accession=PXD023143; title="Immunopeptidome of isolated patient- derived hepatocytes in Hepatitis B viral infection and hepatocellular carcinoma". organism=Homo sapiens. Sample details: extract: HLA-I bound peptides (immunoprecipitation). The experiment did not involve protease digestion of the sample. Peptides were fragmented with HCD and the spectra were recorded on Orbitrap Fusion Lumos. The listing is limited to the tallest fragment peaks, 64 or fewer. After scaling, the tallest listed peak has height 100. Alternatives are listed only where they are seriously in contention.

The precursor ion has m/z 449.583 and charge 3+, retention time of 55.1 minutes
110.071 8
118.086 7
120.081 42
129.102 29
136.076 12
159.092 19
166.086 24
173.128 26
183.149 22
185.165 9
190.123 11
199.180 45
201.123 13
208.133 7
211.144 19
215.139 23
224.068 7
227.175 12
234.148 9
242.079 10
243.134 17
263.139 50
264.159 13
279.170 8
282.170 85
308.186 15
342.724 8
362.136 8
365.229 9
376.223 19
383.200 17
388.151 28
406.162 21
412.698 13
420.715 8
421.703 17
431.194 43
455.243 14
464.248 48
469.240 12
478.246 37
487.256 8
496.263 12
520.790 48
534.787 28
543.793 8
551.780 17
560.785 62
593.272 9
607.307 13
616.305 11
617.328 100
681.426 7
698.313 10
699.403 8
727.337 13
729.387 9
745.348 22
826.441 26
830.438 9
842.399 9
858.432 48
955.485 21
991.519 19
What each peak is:
Imm-F	120.081
y1	166.086
a2	199.180
b2	227.175
y2	279.170
y3	376.223
y4-H2O	487.256
y8++	496.263
b9++	534.787
y9-H2O++	551.780
y9++	560.785
y10++	617.328
y8	991.519
Best hit: ILESDRKEPLF
Match confidence: near certain
Other candidates: none
Monoisotopic mass: 1345.7242 Da | Intensity explained: 29% | Bond coverage: 6 of 10 | From protein: Carbamoyl-phosphate synthase [ammonia], mitochondrial (CPS1, P31327) | Location: 281-291 | Protein's organism: Homo sapiens | Order taken from the database: S4-E8